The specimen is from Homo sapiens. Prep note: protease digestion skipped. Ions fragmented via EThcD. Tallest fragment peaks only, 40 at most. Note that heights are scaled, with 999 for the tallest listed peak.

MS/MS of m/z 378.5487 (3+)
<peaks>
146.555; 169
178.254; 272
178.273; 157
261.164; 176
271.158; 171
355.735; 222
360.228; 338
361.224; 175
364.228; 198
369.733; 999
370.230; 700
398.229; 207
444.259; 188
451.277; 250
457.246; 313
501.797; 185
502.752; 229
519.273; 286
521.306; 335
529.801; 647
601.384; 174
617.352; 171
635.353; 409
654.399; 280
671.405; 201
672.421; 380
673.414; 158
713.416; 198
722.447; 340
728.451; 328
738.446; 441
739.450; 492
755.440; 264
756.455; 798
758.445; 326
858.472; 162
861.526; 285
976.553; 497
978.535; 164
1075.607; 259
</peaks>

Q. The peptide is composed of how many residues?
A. 9 residues long.

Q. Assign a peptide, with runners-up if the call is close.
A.
1) EVFKNLIDR (probable, 90%)

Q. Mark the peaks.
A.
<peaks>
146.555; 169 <?>
178.254; 272 <?>
178.273; 157 <?>
261.164; 176 <?>
271.158; 171 <?>
355.735; 222 <?>
360.228; 338 <?>
361.224; 175 <?>
364.228; 198 <?>
369.733; 999 <?>
370.230; 700 <?>
398.229; 207 <?>
444.259; 188 <y7-H2O++>
451.277; 250 <?>
457.246; 313 <?>
501.797; 185 <?>
502.752; 229 <?>
519.273; 286 <?>
521.306; 335 <c4>
529.801; 647 <?>
601.384; 174 <?>
617.352; 171 <?>
635.353; 409 <c5>
654.399; 280 <?>
671.405; 201 <?>
672.421; 380 <?>
673.414; 158 <?>
713.416; 198 <?>
722.447; 340 <?>
728.451; 328 <?>
738.446; 441 <?>
739.450; 492 <?>
755.440; 264 <?>
756.455; 798 <?>
758.445; 326 <y6>
858.472; 162 <?>
861.526; 285 <c7>
976.553; 497 <c8>
978.535; 164 <?>
1075.607; 259 <?>
</peaks>